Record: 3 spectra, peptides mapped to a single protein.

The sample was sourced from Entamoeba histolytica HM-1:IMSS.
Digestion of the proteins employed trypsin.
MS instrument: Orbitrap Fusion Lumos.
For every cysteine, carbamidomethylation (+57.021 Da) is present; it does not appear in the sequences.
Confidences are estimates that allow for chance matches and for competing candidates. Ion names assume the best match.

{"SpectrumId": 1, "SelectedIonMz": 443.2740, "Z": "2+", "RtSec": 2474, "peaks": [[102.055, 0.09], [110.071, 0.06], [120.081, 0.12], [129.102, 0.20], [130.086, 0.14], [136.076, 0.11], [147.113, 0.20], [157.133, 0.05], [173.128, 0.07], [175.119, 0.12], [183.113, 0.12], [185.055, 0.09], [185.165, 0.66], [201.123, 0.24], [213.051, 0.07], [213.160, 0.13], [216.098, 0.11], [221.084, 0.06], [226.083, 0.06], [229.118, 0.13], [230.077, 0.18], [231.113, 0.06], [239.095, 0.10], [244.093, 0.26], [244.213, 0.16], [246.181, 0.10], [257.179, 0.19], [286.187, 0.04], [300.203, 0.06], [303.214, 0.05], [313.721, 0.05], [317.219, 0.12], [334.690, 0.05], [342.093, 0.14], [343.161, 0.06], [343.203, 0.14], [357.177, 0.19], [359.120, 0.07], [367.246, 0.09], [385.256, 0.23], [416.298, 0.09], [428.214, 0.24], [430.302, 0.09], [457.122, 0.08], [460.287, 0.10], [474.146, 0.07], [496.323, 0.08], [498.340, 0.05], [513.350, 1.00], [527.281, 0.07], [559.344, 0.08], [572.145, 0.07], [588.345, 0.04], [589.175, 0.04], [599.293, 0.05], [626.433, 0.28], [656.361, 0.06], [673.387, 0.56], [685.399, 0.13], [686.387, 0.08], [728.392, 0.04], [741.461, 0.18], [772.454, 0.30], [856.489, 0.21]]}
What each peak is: y1 at 147.113; y2 at 246.181; y3 at 317.219; y4 at 430.302; y5 at 559.344; y6 at 673.387; y7 at 772.454; b2 at 213.160; y1-H2O at 129.102; y1-NH3 at 130.086; y6-NH3 at 656.361; a2 at 185.165; internal NEL at 357.177; internal NELA at 428.214; immonium E at 102.055
Possible identities: {"IVNELAVK": "near certain"}
Probably mixed in: LDNEDDLPLRK, 3+, precursor 443.23. Ions: b2 at 229.118; y2 at 303.214; b3 at 343.161; y3 at 416.298; y4 at 513.350; y5 at 626.433; y6 at 741.461; y7 at 856.489

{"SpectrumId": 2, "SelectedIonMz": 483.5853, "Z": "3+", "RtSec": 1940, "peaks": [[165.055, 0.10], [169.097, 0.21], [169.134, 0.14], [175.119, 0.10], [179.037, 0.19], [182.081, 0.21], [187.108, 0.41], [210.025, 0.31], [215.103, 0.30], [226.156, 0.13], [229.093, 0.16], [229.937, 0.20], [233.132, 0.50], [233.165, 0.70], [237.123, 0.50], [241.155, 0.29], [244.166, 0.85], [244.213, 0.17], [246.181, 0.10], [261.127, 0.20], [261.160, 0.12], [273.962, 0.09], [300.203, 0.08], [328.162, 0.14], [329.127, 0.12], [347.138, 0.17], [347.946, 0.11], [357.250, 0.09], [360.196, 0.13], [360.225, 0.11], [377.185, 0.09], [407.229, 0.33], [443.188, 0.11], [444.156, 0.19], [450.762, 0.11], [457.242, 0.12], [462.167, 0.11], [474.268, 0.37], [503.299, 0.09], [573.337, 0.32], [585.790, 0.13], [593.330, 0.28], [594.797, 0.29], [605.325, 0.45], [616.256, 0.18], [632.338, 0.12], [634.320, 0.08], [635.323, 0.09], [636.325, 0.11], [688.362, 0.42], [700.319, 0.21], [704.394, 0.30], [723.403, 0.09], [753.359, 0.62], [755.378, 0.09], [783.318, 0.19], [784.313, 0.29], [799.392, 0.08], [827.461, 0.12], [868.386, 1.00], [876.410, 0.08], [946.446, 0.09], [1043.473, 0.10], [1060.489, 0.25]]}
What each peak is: y2 at 246.181; y3 at 360.225; y4 at 474.268; y5 at 573.337; y6 at 688.362; y8 at 946.446; y9 at 1060.489; y10++ at 594.797; b2 at 261.160; b4 at 503.299; b5 at 632.338; b7 at 876.410; y4-NH3 at 457.242; y7-H2O at 799.392; y9-NH3 at 1043.473; y10-H2O++ at 585.790; a2 at 233.165; internal VNN at 328.162; internal DVNN at 443.188
Possible identities: {"FIKNEEDVNNVK": "near certain"}
Probably mixed in: VDCSVYPK, 2+, precursor 484.23. Ions: b2 at 215.103; y2 at 244.166; y3 at 407.229; b4 at 462.167; y5 at 593.330; y6 at 753.359; y7 at 868.386

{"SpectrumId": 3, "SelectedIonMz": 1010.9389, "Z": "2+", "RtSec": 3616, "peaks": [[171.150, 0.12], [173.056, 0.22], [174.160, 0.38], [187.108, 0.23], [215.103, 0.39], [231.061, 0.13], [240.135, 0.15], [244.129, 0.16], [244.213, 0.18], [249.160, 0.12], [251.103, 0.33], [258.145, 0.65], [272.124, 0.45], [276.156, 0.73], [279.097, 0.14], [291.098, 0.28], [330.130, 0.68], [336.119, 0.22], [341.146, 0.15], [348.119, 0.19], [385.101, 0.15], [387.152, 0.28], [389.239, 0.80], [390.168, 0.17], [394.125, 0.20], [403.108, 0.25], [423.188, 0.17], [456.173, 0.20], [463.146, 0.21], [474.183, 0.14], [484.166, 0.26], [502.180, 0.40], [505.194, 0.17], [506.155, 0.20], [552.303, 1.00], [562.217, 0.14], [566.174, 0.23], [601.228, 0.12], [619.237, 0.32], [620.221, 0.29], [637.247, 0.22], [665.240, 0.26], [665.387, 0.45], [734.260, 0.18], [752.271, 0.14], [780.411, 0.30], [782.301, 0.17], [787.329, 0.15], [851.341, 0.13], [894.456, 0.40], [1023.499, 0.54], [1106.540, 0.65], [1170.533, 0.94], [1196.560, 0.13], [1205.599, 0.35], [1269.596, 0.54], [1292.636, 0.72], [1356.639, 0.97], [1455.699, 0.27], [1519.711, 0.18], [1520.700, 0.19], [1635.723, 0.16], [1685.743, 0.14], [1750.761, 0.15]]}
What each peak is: y2 at 276.156; y3 at 389.239; y4 at 552.303; y5 at 665.387; y6 at 780.411; y7 at 894.456; y8 at 1023.499; y9 at 1170.533; y10 at 1269.596; y11 at 1356.639; y12 at 1519.711; b2 at 173.056; b3 at 272.124; b4 at 387.152; b5 at 502.180; b6 at 665.240; b7 at 752.271; b8 at 851.341; y2-H2O at 258.145; y9-CH4SO at 1106.540; y10-CH4SO at 1205.599; y11-CH4SO at 1292.636; y12-CH4SO at 1455.699; y14-CH4SO at 1685.743; b5-H2O at 484.166; b7-H2O at 734.260; a3 at 244.129; a5 at 474.183; a6 at 637.247; internal SV at 187.108; internal DV at 215.103; internal DD at 231.061; internal YS at 251.103; internal DY at 279.097; internal DVD at 330.130; internal DDY at 394.125; internal M[+15.9949]END at 506.155
Possible identities: {"GDVDDYSVM[+15.9949]ENDLYIEK": "near certain"}

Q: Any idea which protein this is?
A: Coatomer subunit gamma (EHI_012500, A0A8U0WP21).

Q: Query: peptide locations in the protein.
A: GDVDDYSVMENDLYIEK (8-24), IVNELAVK (303-310), FIKNEEDVNNVK (490-501).

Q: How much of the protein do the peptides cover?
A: A total of 37 of 848 residues (4%).